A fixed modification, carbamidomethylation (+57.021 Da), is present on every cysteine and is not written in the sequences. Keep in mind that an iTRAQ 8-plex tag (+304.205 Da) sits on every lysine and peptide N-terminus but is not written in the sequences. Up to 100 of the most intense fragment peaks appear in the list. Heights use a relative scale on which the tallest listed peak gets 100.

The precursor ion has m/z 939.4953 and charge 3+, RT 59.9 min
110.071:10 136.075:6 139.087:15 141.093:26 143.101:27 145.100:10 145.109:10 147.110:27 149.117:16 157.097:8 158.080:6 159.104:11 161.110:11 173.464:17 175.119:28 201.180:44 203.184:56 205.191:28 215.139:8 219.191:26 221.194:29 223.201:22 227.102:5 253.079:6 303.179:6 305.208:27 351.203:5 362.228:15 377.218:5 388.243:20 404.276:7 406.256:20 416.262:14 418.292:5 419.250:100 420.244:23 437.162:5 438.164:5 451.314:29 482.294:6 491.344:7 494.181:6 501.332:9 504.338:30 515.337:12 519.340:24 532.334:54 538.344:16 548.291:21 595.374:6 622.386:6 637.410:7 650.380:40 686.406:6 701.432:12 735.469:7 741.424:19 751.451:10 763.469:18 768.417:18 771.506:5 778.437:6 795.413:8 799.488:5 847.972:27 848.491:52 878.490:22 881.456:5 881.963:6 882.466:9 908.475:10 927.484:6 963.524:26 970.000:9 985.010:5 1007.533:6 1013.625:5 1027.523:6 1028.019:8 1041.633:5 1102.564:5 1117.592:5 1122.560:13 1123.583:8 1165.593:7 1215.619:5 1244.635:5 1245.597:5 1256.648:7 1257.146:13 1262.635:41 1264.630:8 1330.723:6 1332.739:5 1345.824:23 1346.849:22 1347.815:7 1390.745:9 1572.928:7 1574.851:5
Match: TLMLN[+0.9840]EDKPSDDFSVVLQR 0.99
Modifications: deamidation on N5
Molecular formula: C109[13C]14H202N30[15N]2O40S
Monoisotopic mass: 2815.4887 Da
Mass error: -8.7 ppm
Intensity explained: 29%
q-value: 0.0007
Protein: Sarcalumenin (SRL, F1RK48)
Position in protein: 372-390
Protein's organism: Sus scrofa
Measured neutral mass: 2815.464 Da
Ion assignments: 175.119 -> y1; 303.179 -> y2; 406.256 -> b1; 416.262 -> y3; 491.344 -> a2; 501.332 -> b2-H2O; 515.337 -> y4; 519.340 -> b2; 622.386 -> a3; 650.380 -> b3; 701.432 -> y6; 735.469 -> a4; 763.469 -> b4; 847.972 -> y12^2; 848.491 -> y7; 878.490 -> b5; 927.484 -> b11^2; 963.524 -> y8; 970.000 -> y14^2; 985.010 -> b12^2; 1007.533 -> b6; 1027.523 -> y15^2; 1028.019 -> y15^2+i; 1122.560 -> b7; 1165.593 -> y10; 1244.635 -> y11-H2O; 1245.597 -> y11-NH3; 1262.635 -> y11

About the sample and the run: The sample was sourced from Sus scrofa domesticus. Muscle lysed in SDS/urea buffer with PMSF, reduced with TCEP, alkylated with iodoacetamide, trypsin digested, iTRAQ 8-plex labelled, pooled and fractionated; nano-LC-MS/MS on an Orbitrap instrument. Experimental condition: run type: fraction series; strain: Duroc x Landrace x Large White crossbred; material: longissimus dorsi skeletal muscle; multiplexed diets: control (1.31% lysine), lysine deficiency (0.83% lysine), lysine rescue, pooled reference; fraction: 12. Digested with trypsin. Fragmentation: HCD; instrument: Orbitrap Fusion.